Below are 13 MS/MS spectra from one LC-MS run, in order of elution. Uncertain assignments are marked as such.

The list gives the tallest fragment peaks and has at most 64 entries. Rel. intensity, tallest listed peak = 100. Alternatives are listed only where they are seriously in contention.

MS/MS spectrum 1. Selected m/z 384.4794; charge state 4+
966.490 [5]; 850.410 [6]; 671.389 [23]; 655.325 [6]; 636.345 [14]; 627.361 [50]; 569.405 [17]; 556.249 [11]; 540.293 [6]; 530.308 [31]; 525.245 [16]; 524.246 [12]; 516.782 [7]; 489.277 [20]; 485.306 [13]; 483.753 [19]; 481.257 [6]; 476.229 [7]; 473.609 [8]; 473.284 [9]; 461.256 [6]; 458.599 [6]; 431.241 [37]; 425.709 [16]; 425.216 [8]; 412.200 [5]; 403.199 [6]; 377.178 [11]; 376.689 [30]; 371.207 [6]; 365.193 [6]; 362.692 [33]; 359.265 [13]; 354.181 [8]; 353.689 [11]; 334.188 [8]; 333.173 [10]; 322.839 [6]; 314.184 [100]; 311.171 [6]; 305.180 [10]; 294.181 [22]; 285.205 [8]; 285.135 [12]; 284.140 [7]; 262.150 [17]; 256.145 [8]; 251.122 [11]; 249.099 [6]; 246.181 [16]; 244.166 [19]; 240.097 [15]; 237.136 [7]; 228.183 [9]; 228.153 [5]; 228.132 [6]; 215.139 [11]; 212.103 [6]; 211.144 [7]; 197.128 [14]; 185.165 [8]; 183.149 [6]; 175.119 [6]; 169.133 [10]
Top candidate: VQHSTLK(+57.02)DPLIVK (doubtful)
Measured neutral mass: 1533.888 Da
Ions assigned:
* 228.13 = b2
* 246.18 = y2
* 285.21 = y5++
* 322.84 = b8+++
* 359.27 = y3
* 365.19 = b3
* 483.75 = b8++
* 569.41 = y5
* 966.49 = b8

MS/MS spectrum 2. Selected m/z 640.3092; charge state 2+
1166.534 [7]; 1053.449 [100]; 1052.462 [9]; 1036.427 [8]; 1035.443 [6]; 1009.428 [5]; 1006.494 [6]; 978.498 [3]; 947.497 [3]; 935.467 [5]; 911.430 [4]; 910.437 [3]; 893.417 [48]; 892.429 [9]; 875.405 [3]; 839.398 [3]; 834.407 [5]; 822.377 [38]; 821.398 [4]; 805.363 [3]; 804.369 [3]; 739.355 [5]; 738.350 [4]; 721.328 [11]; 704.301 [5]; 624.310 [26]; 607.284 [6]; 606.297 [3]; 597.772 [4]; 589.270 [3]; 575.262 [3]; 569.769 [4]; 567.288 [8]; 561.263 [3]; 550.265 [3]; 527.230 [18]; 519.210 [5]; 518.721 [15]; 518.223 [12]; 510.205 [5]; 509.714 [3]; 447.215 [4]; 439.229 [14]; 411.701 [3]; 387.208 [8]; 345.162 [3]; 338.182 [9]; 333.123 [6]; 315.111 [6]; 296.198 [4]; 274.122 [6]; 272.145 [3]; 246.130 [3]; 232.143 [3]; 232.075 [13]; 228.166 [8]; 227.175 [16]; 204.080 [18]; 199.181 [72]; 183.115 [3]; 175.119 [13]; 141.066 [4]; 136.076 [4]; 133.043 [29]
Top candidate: unassigned
Measured neutral mass: 1278.604 Da

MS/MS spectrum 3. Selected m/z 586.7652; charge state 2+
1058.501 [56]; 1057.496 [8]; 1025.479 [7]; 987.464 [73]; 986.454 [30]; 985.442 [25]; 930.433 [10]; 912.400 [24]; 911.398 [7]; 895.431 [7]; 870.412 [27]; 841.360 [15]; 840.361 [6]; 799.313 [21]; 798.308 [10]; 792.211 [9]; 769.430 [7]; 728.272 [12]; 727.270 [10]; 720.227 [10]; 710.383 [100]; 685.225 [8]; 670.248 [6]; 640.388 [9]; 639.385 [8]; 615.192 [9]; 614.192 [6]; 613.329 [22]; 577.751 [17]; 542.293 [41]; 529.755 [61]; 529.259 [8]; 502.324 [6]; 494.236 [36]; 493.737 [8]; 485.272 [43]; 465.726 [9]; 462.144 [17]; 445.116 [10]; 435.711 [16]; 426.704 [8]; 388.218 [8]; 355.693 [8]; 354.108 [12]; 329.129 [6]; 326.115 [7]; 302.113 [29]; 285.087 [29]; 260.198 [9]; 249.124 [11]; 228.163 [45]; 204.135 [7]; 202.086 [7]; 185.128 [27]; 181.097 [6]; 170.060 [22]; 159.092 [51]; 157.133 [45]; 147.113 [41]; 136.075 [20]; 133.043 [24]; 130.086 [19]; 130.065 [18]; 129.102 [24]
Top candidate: WDC(+57.02)PAGPPSGK as its M+1 isotope (confident)
Mods: carbamidomethylation on C3
Calculated mass: 1170.5128 Da
Measured neutral mass: 1171.516 Da (M+1 peak)
Ions assigned:
* 129.10 = y1-H2O
* 130.09 = y1-NH3
* 133.04 = imm(C(cam))
* 147.11 = y1
* 159.09 = imm(W)
* 204.14 = y2
* 302.11 = b2
* 329.13 = int. C(+57.02)PA
* 355.69 = y8++
* 388.22 = y4
* 426.70 = y9-H2O++
* 435.71 = y9++
* 462.14 = b3
* 485.27 = y5
* 542.29 = y6
* 577.75 = prec-NH3++
* 613.33 = y7
* 710.38 = y8
* 870.41 = y9
* 985.44 = y10
* 986.45 = y10 isotope

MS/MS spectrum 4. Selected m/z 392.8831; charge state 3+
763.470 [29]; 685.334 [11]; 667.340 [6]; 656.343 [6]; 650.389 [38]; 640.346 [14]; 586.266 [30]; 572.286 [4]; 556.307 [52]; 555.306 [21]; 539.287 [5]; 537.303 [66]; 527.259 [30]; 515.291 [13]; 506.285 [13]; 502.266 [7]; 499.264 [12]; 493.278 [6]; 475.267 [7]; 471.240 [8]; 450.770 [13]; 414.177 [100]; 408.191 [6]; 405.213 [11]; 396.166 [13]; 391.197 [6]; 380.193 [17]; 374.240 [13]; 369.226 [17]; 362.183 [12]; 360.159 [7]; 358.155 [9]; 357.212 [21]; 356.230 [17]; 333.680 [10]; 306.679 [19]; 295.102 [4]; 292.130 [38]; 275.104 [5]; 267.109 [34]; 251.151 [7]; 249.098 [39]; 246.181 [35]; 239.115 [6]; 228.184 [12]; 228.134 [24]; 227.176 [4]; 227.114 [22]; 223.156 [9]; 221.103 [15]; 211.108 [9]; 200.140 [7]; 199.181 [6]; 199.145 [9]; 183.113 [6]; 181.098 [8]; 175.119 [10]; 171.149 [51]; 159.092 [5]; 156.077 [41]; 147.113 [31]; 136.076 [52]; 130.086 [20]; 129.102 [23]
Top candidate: FEHIIYQVK (fairly confident)
Mods: none
Calculated mass: 1175.6339 Da
Precursor mass error: -5.5 ppm
Measured neutral mass: 1175.627 Da
Ions assigned:
* 129.10 = y1-H2O
* 130.09 = y1-NH3
* 136.08 = imm(Y)
* 147.11 = y1
* 199.18 = int. II-CO
* 200.14 = int. QV-CO
* 223.16 = int. HI-CO
* 227.18 = int. II
* 228.13 = int. QV
* 239.12 = int. EH-CO
* 246.18 = y2
* 249.10 = int. EH-H2O
* 251.15 = int. HI
* 267.11 = int. EH
* 292.13 = int. YQ
* 356.23 = y3-H2O
* 357.21 = y3-NH3
* 362.18 = int. EHI-H2O
* 374.24 = y3
* 380.19 = int. EHI
* 391.20 = int. YQV
* 396.17 = b3-H2O
* 405.21 = int. IYQ
* 414.18 = b3
* 450.77 = y7++
* 493.28 = int. EHII
* 499.26 = a4
* 506.29 = y8-H2O++
* 515.29 = y8++
* 527.26 = b4
* 537.30 = y4
* 640.35 = b5
* 650.39 = y5
* 763.47 = y6

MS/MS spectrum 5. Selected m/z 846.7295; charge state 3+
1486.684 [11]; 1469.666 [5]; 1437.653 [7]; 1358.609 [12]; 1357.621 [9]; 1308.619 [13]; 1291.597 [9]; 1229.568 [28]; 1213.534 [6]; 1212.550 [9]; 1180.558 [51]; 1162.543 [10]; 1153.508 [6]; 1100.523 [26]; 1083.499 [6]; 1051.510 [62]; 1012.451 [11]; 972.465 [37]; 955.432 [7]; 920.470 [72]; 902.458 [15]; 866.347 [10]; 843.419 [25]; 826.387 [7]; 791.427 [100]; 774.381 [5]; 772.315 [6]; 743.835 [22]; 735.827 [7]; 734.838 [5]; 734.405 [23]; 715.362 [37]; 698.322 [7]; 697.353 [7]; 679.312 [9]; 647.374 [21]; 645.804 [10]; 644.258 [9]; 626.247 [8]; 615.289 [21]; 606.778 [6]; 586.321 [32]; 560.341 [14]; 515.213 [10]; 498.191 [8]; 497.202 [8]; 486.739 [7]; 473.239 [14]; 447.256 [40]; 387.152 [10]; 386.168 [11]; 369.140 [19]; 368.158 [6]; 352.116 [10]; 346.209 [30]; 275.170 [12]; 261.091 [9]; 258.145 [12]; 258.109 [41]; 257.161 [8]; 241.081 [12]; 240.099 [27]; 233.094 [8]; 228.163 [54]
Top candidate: KTNELEQEQEQEMEGSSLTAQK as its M+1 isotope (confident)
Mods: none
Calculated mass: 2536.1599 Da
Measured neutral mass: 2537.167 Da (M+1 peak)
Ions assigned:
* 233.09 = int. EM-CO
* 240.10 = int. EQ-H2O
* 257.16 = y2-H2O
* 258.11 = int. EQ
* 258.15 = y2-NH3
* 261.09 = int. EM
* 275.17 = y2
* 346.21 = y3
* 368.16 = int. QEQ-H2O
* 369.14 = int. EQE-H2O
* 386.17 = int. QEQ
* 387.15 = int. EQE
* 447.26 = y4
* 473.24 = b4
* 486.74 = b8++
* 515.21 = int. EQEQ
* 560.34 = y5
* 586.32 = b5
* 606.78 = b10-NH3++
* 615.29 = b10++
* 645.80 = y12-H2O++
* 647.37 = y6
* 679.31 = b11++
* 697.35 = b6-H2O
* 715.36 = b6
* 734.41 = y7
* 734.84 = b12-H2O++
* 743.84 = b12++
* 791.43 = y8
* 826.39 = b7-NH3
* 843.42 = b7
* 902.46 = y9-H2O
* 920.47 = y9
* 955.43 = b8-NH3
* 972.47 = b8
* 1051.51 = y10
* 1083.50 = b9-NH3
* 1100.52 = b9
* 1162.54 = y11-H2O
* 1180.56 = y11
* 1212.55 = b10-NH3
* 1229.57 = b10
* 1291.60 = y12-NH3
* 1308.62 = y12
* 1357.62 = b11
* 1437.65 = y13

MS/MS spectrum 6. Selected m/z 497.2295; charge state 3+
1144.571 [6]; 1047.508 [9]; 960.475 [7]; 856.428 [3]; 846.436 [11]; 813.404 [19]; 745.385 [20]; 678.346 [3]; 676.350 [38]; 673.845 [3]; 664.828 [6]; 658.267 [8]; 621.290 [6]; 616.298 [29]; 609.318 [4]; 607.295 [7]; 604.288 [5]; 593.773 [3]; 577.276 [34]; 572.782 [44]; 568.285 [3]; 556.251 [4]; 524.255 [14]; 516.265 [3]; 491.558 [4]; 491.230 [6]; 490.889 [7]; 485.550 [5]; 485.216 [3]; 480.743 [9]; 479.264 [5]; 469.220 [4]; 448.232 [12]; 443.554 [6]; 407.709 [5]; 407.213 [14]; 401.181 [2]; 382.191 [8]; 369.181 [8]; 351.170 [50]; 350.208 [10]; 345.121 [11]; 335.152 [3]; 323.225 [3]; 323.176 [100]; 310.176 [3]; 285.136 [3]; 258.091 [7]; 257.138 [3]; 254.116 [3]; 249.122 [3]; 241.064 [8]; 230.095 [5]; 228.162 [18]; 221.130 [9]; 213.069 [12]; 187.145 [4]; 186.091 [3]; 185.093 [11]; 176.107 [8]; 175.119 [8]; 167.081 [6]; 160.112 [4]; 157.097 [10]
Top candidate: C(+57.02)PSPSFHVELC(+57.02)R as its M+1 isotope (confident)
Mods: carbamidomethylation on C1 and carbamidomethylation on C11
Calculated mass: 1487.6650 Da
Measured neutral mass: 1488.667 Da (M+1 peak)
Ions assigned:
* 157.10 = int. PS-CO
* 167.08 = int. PS-H2O
* 175.12 = y1
* 185.09 = int. PS
* 230.10 = a2
* 257.14 = int. FH-CO
* 258.09 = b2
* 285.14 = int. FH
* 335.15 = y2
* 345.12 = b3
* 382.19 = y9+++
* 407.21 = y6++
* 443.55 = y11+++
* 448.23 = y3
* 469.22 = int. PSFH
* 479.26 = int. HVEL
* 480.74 = y7++
* 490.89 = prec-H2O+++
* 524.26 = y8++
* 568.29 = int. PSFHV
* 572.78 = y9++
* 577.28 = y4
* 607.30 = y10-H2O++
* 616.30 = y10++
* 658.27 = b6-H2O
* 664.83 = y11++
* 676.35 = y5
* 813.40 = y6
* 960.48 = y7
* 1047.51 = y8
* 1144.57 = y9

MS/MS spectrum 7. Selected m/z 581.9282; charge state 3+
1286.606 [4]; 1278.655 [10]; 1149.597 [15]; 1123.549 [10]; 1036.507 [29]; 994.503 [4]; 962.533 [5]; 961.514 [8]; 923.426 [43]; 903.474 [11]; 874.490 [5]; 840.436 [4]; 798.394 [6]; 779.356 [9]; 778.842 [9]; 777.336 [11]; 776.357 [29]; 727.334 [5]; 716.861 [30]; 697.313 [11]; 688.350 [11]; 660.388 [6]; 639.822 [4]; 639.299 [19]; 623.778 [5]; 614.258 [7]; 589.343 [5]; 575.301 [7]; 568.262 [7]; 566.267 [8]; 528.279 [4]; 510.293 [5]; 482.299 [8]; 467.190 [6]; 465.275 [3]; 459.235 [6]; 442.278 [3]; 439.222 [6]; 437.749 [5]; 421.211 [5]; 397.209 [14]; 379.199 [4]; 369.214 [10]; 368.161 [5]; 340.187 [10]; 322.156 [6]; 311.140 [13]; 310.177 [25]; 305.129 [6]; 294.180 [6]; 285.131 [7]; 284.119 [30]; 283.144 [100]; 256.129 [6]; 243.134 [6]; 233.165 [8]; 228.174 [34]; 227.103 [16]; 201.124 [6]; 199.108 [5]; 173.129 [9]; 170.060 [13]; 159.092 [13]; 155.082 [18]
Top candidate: WYFDC(+57.02)TRADSFFK as its M+1 isotope (fairly confident)
Mods: carbamidomethylation on C5
Calculated mass: 1741.7559 Da
Measured neutral mass: 1742.763 Da (M+1 peak)
Ions assigned:
* 159.09 = imm(W)
* 256.13 = y4-NH3++
* 294.18 = y2
* 322.16 = y5++
* 528.28 = y4
* 566.27 = y9++
* 623.78 = y10++
* 697.31 = y11++
* 778.84 = y12++

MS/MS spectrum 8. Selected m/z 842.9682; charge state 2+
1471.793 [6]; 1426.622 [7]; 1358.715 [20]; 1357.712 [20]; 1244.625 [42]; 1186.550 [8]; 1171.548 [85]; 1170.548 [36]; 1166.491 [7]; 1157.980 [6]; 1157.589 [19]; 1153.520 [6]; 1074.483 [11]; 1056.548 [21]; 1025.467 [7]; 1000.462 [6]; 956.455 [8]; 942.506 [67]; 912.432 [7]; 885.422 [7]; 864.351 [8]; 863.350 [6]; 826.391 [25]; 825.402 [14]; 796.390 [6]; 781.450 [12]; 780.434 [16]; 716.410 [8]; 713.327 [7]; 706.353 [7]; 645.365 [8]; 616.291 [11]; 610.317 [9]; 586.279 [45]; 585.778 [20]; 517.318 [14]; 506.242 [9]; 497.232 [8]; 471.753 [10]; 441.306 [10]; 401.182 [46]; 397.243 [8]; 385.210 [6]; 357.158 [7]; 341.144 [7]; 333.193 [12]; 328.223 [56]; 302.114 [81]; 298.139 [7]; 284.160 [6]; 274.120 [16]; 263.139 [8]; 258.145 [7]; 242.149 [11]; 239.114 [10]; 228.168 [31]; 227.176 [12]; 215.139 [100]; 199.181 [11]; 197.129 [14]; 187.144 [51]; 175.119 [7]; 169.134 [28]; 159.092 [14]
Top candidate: TLILSTNPEAQALWK (confident)
Mods: none
Calculated mass: 1683.9196 Da
Precursor mass error: +1.3 ppm
Measured neutral mass: 1683.922 Da
Ions assigned:
* 159.09 = imm(W)
* 187.14 = a2
* 197.13 = b2-H2O
* 215.14 = b2
* 298.14 = int. PEA
* 328.22 = b3
* 333.19 = y2
* 341.14 = int. NPE
* 441.31 = b4
* 471.75 = y8++
* 497.23 = int. PEAQA
* 517.32 = y4
* 610.32 = int. PEAQAL
* 716.41 = y6
* 942.51 = y8
* 1056.55 = y9
* 1157.59 = y10
* 1244.63 = y11
* 1357.71 = y12
* 1358.72 = y12 isotope

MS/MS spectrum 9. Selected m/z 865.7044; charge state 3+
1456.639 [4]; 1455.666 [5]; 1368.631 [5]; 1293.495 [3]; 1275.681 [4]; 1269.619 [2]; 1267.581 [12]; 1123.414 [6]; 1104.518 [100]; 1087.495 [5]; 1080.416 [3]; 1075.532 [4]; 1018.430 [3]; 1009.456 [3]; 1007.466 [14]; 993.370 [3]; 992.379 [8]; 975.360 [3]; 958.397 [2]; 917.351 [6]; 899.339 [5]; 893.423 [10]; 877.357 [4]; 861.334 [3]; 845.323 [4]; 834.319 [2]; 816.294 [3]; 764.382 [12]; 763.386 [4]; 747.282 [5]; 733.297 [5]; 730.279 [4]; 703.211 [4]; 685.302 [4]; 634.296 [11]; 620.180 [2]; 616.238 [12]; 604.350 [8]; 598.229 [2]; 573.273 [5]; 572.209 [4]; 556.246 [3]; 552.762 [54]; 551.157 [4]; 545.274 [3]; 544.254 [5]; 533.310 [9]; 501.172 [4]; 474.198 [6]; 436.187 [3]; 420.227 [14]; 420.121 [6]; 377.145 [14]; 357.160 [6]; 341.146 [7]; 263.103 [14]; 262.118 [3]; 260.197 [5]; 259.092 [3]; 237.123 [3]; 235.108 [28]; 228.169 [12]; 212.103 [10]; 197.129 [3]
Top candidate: DFNPVC(+57.02)GSDM(+15.99)STYPNEC(+57.02)ALC(+57.02)LK as its M+1 isotope (fairly confident)
Mods: carbamidomethylation on C6, oxidation on M10, carbamidomethylation on C17 and carbamidomethylation on C20
Calculated mass: 2593.0593 Da
Measured neutral mass: 2594.091 Da (M+1 peak)
Ions assigned:
* 197.13 = int. PV
* 212.10 = int. NP
* 235.11 = a2
* 260.20 = y2
* 262.12 = int. FN
* 263.10 = b2
* 341.15 = int. PNE
* 357.16 = int. PVC(+57.02)
* 377.15 = b3
* 420.12 = int. C(+57.02)GSD
* 420.23 = y3
* 474.20 = b4
* 533.31 = y4
* 544.25 = y9-NH3++
* 545.27 = a5
* 552.76 = y9++
* 556.25 = b5-NH3
* 573.27 = b5
* 604.35 = y5
* 616.24 = int. PVC(+57.02)GSD
* 634.30 = y10++
* 685.30 = int. PNEC(+57.02)AL
* 733.30 = b6
* 764.38 = y6
* 877.36 = b8
* 893.42 = y7
* 975.36 = b9-NH3
* 992.38 = b9
* 1007.47 = y8
* 1087.50 = y9-NH3
* 1104.52 = y9
* 1267.58 = y10
* 1368.63 = y11
* 1455.67 = y12

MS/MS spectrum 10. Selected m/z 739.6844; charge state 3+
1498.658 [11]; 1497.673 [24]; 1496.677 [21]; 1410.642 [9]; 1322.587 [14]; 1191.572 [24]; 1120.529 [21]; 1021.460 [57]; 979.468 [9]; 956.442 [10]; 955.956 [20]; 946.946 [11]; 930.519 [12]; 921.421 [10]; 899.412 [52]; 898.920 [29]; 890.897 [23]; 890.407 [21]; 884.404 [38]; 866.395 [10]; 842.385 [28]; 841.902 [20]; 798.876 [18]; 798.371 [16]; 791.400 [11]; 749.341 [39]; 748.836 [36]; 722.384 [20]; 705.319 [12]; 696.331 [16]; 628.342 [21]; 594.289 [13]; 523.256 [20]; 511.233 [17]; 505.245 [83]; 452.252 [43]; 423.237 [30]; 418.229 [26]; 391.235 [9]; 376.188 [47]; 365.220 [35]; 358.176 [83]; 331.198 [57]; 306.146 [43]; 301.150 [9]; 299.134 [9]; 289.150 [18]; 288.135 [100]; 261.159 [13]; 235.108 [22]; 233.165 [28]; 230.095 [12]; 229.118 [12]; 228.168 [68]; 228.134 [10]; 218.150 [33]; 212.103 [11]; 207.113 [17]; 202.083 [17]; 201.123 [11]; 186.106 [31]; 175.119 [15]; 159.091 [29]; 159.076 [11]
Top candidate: ASFLNSVSSMAVHGMFMSPSK as its M+2 isotope (fairly confident)
Mods: none
Calculated mass: 2214.0272 Da
Measured neutral mass: 2216.031 Da (M+2 peak)
Ions assigned:
* 159.08 = b2
* 202.08 = int. NS
* 207.11 = int. SF-CO
* 228.13 = int. LN
* 233.17 = int. FL-CO
* 235.11 = int. SF
* 261.16 = int. FL
* 288.14 = b3-H2O
* 301.15 = int. NSV
* 306.15 = b3
* 331.20 = y3
* 418.23 = y4
* 511.23 = y9++
* 696.33 = y6
* 705.32 = y13++
* 748.84 = y14++
* 749.34 = y14++ isotope
* 798.37 = y15++
* 798.88 = y15++ isotope
* 841.90 = y16++
* 866.40 = y8-H2O
* 884.40 = y8
* 890.41 = b17-H2O++
* 890.90 = b17-NH3++
* 898.92 = y17++
* 899.41 = b17++
* 946.95 = y18-NH3++
* 1021.46 = y9
* 1120.53 = y10
* 1191.57 = y11
* 1322.59 = y12
* 1496.68 = y14
* 1497.67 = y14 isotope

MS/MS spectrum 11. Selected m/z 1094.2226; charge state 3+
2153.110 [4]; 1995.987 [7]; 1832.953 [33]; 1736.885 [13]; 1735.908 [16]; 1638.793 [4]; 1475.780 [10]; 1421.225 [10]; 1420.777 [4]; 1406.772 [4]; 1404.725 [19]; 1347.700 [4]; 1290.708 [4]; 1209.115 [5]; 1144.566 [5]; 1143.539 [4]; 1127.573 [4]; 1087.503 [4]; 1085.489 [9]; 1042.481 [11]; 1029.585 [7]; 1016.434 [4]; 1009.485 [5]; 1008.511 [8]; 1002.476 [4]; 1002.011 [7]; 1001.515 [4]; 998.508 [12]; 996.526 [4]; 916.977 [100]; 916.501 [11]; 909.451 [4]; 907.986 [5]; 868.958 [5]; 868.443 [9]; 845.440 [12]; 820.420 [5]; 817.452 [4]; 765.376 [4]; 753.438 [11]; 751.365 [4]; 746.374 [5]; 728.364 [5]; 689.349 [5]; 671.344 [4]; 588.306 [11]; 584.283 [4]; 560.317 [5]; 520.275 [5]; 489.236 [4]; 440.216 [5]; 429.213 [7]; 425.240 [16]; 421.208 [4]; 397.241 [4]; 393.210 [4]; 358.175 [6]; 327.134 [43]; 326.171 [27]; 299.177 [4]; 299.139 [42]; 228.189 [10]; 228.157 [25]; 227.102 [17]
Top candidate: YYIPEVVYTGVYPPYAGGGGFLYSGHLALR as its M+1 isotope (fairly confident)
Mods: none
Calculated mass: 3278.6441 Da
Measured neutral mass: 3279.646 Da (M+1 peak)
Ions assigned:
* 227.10 = int. PE
* 228.16 = y4-NH3++
* 299.14 = a2
* 326.17 = int. PEV
* 327.13 = b2
* 358.18 = int. YPP
* 421.21 = int. VYTG
* 425.24 = int. PEVV
* 429.21 = int. PPYA
* 440.22 = b3
* 588.31 = int. PEVVY
* 689.35 = int. PEVVYT
* 753.44 = y7
* 765.38 = b6
* 868.44 = y17++
* 907.99 = y18-H2O++
* 916.50 = y8
* 916.98 = y18++
* 998.51 = y19++
* 1009.49 = b8-H2O
* 1029.59 = y9
* 1290.71 = y12
* 1347.70 = y13
* 1404.73 = y14
* 1475.78 = y15
* 1735.91 = y17
* 1832.95 = y18
* 1995.99 = y19

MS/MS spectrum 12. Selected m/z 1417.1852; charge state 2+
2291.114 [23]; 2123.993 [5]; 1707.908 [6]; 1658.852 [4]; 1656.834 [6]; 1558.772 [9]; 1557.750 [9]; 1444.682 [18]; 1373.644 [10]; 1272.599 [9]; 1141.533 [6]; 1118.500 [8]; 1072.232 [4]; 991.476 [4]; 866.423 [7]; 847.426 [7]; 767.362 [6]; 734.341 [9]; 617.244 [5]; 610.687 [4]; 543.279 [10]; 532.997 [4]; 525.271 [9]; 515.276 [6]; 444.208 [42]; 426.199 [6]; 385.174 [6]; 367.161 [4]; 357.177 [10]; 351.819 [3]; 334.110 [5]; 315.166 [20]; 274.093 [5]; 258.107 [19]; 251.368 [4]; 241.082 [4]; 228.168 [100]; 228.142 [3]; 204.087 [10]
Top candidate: SVQEVPASESYVIATMQFVTEEFNK (fairly confident)
Mods: none
Calculated mass: 2832.3528 Da
Precursor mass error: +1.1 ppm
Measured neutral mass: 2832.356 Da
Ions assigned:
* 258.11 = int. QE
* 315.17 = b3
* 357.18 = int. VQE
* 385.17 = int. PASE
* 426.20 = b4-H2O
* 444.21 = b4
* 525.27 = b5-H2O
* 543.28 = b5
* 767.36 = y6
* 866.42 = y7
* 1272.60 = y10
* 1373.64 = y11
* 1444.68 = y12
* 1557.75 = y13
* 1656.83 = y14
* 2291.11 = y20

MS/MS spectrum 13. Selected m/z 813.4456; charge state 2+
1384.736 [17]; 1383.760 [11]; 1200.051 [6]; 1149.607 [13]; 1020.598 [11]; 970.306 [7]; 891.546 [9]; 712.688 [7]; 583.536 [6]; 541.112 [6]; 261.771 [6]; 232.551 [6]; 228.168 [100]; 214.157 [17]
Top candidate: QLSFEEFIMLVIR as its M+1 isotope (leaning)
Measured neutral mass: 1624.877 Da (M+1 peak)
Ions assigned:
* 214.16 = a2
* 891.55 = y7
* 1020.60 = y8
* 1383.76 = y11

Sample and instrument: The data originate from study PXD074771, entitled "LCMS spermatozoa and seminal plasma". The sample was prepared from Equus caballus. Paired proteomic comparison of seminal plasma and spermatozoa fractions obtained from the same ejaculates of adult stallions. The aim is to compare abundance-based functional specialization between the two semen compartments. Recorded for this sample: material: seminal plasma. Enzyme used for proteolysis: trypsin. Acquired on Q Exactive HF with HCD.